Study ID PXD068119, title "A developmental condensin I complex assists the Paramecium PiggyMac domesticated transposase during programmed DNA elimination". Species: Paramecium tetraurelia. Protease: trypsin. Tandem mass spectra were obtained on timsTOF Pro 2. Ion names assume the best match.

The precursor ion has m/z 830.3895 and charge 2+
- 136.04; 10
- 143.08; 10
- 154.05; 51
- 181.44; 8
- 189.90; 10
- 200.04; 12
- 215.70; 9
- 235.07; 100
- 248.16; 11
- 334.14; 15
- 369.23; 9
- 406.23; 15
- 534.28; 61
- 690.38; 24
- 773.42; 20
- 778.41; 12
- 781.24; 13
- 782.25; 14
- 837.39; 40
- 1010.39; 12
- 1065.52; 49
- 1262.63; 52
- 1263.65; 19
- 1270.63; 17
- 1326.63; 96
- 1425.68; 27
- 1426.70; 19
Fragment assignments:
b2: 235.07
y2: 248.16
b3: 334.14
y4: 406.23
y6: 534.28
y8: 690.38
y9: 837.39
y11: 1065.52
y14-64: 1262.63
y14: 1326.63
y15: 1425.68
Peptide candidates:
1. SM[Oxidation]VGGFDIM[Oxidation]GVGASATK (prob. 0.90)
Modified residues: oxidation on M2 and oxidation on M9 | Error: +0.0 ppm | Observed mass: 1658.764 Da | Residues whose order the peaks leave open: S1-M2, G4-F6, D7-I8, G10-V11, G12-A13, S14-A15, T16-K17